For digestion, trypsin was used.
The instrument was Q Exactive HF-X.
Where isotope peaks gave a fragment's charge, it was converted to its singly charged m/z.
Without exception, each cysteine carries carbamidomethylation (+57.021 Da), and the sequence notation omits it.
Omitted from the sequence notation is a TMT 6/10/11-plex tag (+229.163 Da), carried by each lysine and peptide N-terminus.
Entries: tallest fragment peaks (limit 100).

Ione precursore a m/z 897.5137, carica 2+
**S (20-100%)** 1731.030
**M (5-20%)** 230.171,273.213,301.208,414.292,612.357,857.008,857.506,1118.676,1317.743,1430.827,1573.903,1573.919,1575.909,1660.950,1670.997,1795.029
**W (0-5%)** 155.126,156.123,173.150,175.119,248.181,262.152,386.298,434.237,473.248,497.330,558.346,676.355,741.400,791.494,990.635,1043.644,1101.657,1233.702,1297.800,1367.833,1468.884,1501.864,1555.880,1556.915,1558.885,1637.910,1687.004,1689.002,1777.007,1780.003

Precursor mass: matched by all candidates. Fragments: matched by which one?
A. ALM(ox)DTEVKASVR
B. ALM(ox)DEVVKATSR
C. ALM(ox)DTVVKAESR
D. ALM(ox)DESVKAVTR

B; ALM(ox)DEVVKATSR.

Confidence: 99%
Peaks accounted for:
- 230.171: cleaved tag
- 301.208: b(1)+
- 1118.676: y(8)+
- 414.292: b(2)+
- 612.357: b(4)-CH4SO+
- 273.213: a(1)+
- 386.298: a(2)+
- 175.119: y(1)+
- 1233.702: y(9)+
- 741.400: b(5)-CH4SO+
- 434.237: y(4)+
- 497.330: b(3)-CH4SO+
- 1101.657: y(8)-NH3+
- 262.152: y(2)+
- 791.494: y(5)+
- 1367.833: b(9)-CH4SO+
- 676.355: b(4)+
- 1468.884: b(10)-CH4SO+